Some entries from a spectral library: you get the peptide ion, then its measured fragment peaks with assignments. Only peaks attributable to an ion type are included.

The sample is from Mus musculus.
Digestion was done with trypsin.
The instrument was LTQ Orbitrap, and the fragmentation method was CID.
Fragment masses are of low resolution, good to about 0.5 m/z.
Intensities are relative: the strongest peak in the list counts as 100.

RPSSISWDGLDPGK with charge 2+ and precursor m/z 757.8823
301.24 28 (y3)
541.42 3 (b5)
586.31 15 (y6)
587.50 3 (y6 isotope)
749.02 18 (precursor-H2O²⁺)
929.54 30 (b8)
930.60 5 (b8 isotope)
1099.66 8 (b10)
1196.64 6 (b11-H2O)
1214.59 100 (b11)
1215.55 31 (b11 isotope)
Match probability: 99%

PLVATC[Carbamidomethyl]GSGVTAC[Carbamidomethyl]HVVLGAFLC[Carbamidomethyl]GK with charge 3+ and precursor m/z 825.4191
624.32 12 (y5)
706.54 11 (b14²⁺)
752.59 25 (y7)
845.37 10 (y16²⁺)
865.51 24 (y8)
866.68 9 (y8 isotope)
888.74 13 (y17²⁺)
917.35 54 (y18²⁺)
964.70 27 (y9)
965.75 19 (y9 isotope)
997.35 53 (y19²⁺)
999.76 9 (b20²⁺)
1083.37 92 (y21²⁺)
1132.85 100 (y22²⁺)
Match probability: 99%